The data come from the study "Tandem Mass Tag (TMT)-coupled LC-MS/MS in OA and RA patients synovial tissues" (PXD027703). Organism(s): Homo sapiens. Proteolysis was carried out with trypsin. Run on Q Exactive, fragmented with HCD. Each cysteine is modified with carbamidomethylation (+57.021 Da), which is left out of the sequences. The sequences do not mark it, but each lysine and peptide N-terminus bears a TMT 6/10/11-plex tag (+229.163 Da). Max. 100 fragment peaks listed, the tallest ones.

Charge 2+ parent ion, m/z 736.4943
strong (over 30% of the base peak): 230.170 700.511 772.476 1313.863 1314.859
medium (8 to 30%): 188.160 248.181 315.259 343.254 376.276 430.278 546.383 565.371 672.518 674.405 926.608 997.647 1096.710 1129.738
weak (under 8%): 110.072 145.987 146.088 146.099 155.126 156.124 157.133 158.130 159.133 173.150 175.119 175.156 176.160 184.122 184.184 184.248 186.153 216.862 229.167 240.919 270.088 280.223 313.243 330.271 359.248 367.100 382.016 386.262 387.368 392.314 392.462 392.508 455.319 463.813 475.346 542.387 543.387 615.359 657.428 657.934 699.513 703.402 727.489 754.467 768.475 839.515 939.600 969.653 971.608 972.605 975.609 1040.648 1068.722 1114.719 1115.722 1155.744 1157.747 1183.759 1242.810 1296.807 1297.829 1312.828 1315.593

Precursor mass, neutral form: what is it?
Multiplying (m/z − 1.00728) by 2 gives a neutral mass of 1470.974 Da.

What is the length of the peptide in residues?
The peptide has 7 residues.

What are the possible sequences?
#1 IKPEAVK (0.90)

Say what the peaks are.
376.276	y(1) +K
475.346	y(2) +V
546.383	y(3) +A
772.476	y(5) +PE
1129.738	y(6) +K
565.371	y(6)^2
343.254	b(1) +I
700.511	b(2) +K
926.608	b(4) +PE
463.813	b(4)^2
997.647	b(5) +A
1096.710	b(6) +V
359.248	y(1)-17
754.467	y(5)-18
315.259	a(1)
672.518	a(2)
969.653	a(5)
1068.722	a(6)
727.489	prec-18^2
230.170	cleaved tag

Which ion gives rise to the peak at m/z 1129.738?
The peak at m/z 1129.738 is y(6): the last 6 residues (KPEAVK), charge 1+.

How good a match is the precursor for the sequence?
The expected m/z is 736.4944, making the error -0.1 ppm.

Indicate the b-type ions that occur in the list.
b1, b2, b4, b5 and b6.

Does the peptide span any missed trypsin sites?
Count: 0.